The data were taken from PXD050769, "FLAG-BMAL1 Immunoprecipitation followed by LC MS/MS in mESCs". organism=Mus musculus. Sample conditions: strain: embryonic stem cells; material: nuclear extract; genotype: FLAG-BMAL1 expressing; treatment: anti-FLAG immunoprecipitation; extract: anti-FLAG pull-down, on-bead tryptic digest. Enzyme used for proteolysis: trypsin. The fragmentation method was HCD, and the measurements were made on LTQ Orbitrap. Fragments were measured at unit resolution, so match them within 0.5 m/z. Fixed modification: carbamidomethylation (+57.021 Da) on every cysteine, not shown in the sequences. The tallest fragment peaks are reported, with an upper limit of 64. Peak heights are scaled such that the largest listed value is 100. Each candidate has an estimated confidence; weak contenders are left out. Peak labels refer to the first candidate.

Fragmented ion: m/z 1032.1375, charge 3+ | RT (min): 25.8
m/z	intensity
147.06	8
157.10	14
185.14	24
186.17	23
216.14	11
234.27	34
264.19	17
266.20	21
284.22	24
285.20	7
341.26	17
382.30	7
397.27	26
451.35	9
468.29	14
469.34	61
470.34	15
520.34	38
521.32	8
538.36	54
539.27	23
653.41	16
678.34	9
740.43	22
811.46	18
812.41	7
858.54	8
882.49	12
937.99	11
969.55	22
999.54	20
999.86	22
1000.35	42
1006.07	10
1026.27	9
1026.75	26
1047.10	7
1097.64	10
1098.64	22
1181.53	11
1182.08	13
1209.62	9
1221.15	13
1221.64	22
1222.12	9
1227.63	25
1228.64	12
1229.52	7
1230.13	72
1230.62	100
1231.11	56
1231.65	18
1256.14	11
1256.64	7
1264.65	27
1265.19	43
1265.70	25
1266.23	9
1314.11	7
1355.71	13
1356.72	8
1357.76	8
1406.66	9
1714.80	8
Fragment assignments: 147.06 -> y1 +K, 234.27 -> y2 +S, 397.27 -> y3 +Y, 468.29 -> y4 +A, 653.41 -> y7 +GGA, 740.43 -> y8 +S, 811.46 -> y9 +A, 882.49 -> y10 +A, 969.55 -> y11 +S, 1098.64 -> y12 +E, 1227.63 -> y13 +E, 1355.71 -> y14 +K, 678.34 -> y14²⁺, 1714.80 -> y18, 1047.10 -> y22²⁺, 1097.64 -> y23²⁺ +T, 1181.53 -> y25²⁺ +PA, 1230.13 -> y26²⁺ +P, 937.99 -> y29³⁺ +GKS(+79.97), 185.14 -> b2 +SP, 284.22 -> b3 +V, 341.26 -> b4 +G, 469.34 -> b5 +K, 216.14 -> y2-H2O, 1209.62 -> y13-H2O, 1221.15 -> y26-H2O²⁺, 1264.65 -> y27-H3PO4²⁺, 266.20 -> b3-H2O, 538.36 -> b6-H3PO4, 1265.19 -> b28-H3PO4²⁺, 157.10 -> a2, 451.35 -> b5-H2O or b9²⁺, 999.86 -> parent-H3PO4³⁺, 1026.27 -> parent-H2O³⁺, 470.34 -> b5 13C, 1228.64 -> y13 13C, 1356.72 -> y14 13C
Peptide: SPVGKS(+79.97)PPATGSAYGSSQKEESAASGGAAYSK [fairly high]
Precursor error: -0.7 ppm
Bonds covered: 21 of 31
Protein match: Thyroid hormone receptor-associated protein 3 (Thrap3, Q569Z6)
Residues: 315-346